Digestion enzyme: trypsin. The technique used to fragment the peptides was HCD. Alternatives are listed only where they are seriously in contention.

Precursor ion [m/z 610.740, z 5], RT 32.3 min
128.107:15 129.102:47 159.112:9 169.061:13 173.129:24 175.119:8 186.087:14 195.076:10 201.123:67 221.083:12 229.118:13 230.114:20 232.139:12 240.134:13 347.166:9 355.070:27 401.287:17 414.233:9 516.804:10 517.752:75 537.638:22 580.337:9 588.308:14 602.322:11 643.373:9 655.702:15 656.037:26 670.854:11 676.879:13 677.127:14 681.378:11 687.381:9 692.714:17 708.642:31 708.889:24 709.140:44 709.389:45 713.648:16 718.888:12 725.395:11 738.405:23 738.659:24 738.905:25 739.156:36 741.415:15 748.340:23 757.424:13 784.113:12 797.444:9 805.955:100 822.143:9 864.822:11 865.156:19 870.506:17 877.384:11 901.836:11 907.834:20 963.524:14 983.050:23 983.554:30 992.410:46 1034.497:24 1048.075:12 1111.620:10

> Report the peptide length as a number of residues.
25 amino acid residues.

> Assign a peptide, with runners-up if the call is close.
* VTQEEIKKEPEKPIDREKTC[Carbamidomethyl]PLLLR [near certain]

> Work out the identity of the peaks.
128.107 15 n/a
129.102 47 n/a
159.112 9 n/a
169.061 13 n/a
173.129 24 a2
175.119 8 y1
186.087 14 n/a
195.076 10 n/a
201.123 67 b2
221.083 12 n/a
229.118 13 n/a
230.114 20 n/a
232.139 12 n/a
240.134 13 n/a
347.166 9 n/a
355.070 27 n/a
401.287 17 y3
414.233 9 n/a
516.804 10 n/a
517.752 75 n/a
537.638 22 y13³⁺
580.337 9 y14³⁺
588.308 14 n/a
602.322 11 n/a
643.373 9 y10²⁺
655.702 15 y16³⁺
656.037 26 y16³⁺ iso1
670.854 11 n/a
676.879 13 n/a
677.127 14 n/a
681.378 11 n/a
687.381 9 n/a
692.714 17 n/a
708.642 31 n/a
708.889 24 n/a
709.140 44 n/a
709.389 45 n/a
713.648 16 n/a
718.888 12 n/a
725.395 11 n/a
738.405 23 n/a
738.659 24 n/a
738.905 25 n/a
739.156 36 n/a
741.415 15 y18³⁺
748.340 23 n/a
757.424 13 y12²⁺
784.113 12 y19³⁺
797.444 9 y13-NH3²⁺
805.955 100 y13²⁺
822.143 9 n/a
864.822 11 y21³⁺
865.156 19 y21³⁺ iso1
870.506 17 n/a
877.384 11 n/a
901.836 11 n/a
907.834 20 y22³⁺
963.524 14 n/a
983.050 23 y16²⁺
983.554 30 y16²⁺ iso1
992.410 46 n/a
1034.497 24 n/a
1048.075 12 n/a
1111.620 10 y18²⁺

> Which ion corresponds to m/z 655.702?
The identity of the m/z 655.702 peak is y16³⁺: the last 16 residues (PEKPIDREKTCPLLLR), charge 3+.

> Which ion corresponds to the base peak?
The peak at m/z 805.955 comes from y13²⁺, that is, the last 13 residues (PIDREKTCPLLLR), charge 2+.

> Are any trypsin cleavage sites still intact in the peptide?
4, on the C-terminal side of K7, K8, R16 and K18.